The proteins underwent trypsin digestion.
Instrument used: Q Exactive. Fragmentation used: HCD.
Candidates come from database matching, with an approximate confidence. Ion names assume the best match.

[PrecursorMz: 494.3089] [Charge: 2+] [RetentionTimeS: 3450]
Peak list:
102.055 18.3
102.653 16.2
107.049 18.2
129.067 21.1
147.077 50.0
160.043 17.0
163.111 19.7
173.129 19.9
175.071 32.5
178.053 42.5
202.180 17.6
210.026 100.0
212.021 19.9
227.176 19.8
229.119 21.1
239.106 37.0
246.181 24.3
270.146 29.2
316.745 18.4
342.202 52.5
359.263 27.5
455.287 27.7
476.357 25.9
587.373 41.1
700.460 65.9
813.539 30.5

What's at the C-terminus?
K = lysine.

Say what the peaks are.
{"147.077": "a2", "175.071": "b2", "246.181": "y2", "270.146": "b3-H2O", "342.202": "int(LID)", "359.263": "y3", "455.287": "int(LIDI)", "587.373": "y5", "700.460": "y6", "813.539": "y7"}

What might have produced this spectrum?
SSLIDILVK [0.99]